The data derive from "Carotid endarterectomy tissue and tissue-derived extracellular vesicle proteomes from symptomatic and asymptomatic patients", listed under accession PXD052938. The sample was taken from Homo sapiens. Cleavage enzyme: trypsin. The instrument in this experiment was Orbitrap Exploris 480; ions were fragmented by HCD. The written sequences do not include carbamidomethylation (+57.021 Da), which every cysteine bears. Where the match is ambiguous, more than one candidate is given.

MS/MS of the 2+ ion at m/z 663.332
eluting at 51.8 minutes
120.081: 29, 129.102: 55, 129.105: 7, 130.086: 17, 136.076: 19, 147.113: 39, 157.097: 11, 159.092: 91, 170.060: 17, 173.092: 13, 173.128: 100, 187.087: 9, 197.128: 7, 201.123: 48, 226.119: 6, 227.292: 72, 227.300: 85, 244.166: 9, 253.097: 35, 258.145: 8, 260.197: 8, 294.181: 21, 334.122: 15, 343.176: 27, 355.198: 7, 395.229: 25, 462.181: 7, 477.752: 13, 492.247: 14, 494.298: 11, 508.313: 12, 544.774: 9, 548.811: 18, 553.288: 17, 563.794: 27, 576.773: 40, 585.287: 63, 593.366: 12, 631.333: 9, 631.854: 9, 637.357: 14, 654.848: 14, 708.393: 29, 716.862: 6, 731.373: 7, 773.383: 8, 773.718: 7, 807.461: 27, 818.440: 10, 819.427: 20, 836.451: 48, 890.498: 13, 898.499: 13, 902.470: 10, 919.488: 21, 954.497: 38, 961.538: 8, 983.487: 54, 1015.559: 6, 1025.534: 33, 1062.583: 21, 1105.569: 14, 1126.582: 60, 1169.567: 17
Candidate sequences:
1) GVWM[Oxidation]QAEITFK	99%
Modifications: oxidation on M4; Molecular formula: C61H92N14O17S; Monoisotopic mass: 1324.6486 Da; Bond coverage: 9 of 10; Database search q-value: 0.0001; Source protein: MAM domain-containing protein 2 (MAMDC2, Q7Z304); Position in protein: 452-462; Organism: Homo sapiens; Neutral mass: 1324.649 Da
Interpreted peaks: immonium F at 120.081 | a2 at 129.102 | y1-NH3 at 130.086 | y1 at 147.113 | b2 at 157.097 | immonium W at 159.092 | y2 at 294.181 | int WM[Oxidation] at 334.122 | b3 at 343.176 | y3 at 395.229 | int WM[Oxidation]Q at 462.181 | y8++ at 492.247 | y4 at 508.313 | y9-CH4SO++ at 553.288 | y9-NH3++ at 576.773 | y9++ at 585.287 | precursor-CH4SO++ at 631.333 | y5 at 637.357 | y6 at 708.393 | y7-H2O at 818.440 | y7-NH3 at 819.427 | y7 at 836.451 | y8-CH4SO at 919.488 | y8 at 983.487 | y9-CH4SO at 1105.569 | y9 at 1169.567
Looks chimeric with: TVTAM[Oxidation]DVVYALK (2+), giving b2 at 201.123 | y2 at 260.197 | y4 at 494.298 | y5 at 593.366 | y7 at 807.461 | y8 at 954.497 | y9 at 1025.534 | y10 at 1126.582